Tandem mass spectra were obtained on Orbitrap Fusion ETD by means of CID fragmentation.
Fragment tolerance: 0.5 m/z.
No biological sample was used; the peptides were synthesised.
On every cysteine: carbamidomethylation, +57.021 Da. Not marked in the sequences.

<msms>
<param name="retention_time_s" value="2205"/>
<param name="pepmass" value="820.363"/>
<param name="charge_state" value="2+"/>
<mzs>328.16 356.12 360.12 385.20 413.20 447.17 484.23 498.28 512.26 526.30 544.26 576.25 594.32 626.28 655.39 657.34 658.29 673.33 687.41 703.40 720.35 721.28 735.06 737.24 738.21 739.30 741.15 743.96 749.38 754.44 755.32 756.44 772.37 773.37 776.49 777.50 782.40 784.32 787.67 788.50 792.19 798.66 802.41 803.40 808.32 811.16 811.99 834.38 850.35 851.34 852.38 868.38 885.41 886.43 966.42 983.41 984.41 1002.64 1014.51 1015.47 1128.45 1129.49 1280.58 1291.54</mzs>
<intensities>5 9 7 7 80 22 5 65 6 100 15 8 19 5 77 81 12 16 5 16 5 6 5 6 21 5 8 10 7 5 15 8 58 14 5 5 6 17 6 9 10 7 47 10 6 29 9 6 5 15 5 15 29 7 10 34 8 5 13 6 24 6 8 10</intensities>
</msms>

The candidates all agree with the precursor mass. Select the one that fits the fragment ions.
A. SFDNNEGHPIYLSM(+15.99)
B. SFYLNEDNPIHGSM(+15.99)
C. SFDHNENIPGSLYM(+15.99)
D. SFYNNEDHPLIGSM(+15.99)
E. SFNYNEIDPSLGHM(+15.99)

E

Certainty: fairly high
Annotation: 360.12 y3, 484.23 a4, 512.26 b4, 626.28 b5, 657.34 y6, 658.29 y6 iso1, 703.40 y12++, 737.24 b6-H2O, 738.21 b6-NH3, 739.30 b6-NH3 iso1, 754.44 y7-H2O, 755.32 b6, 756.44 b6 iso1, 772.37 y7, 773.37 y7 iso1, 850.35 b7-H2O, 851.34 b7-NH3, 852.38 b7-NH3 iso1, 868.38 b7, 885.41 y8, 886.43 y8 iso1, 966.42 b8-NH3, 983.41 b8, 984.41 b8 iso1, 1014.51 y9, 1015.47 y9 iso1, 1128.45 y10, 1129.49 y10 iso1, 1280.58 b11, 1291.54 y11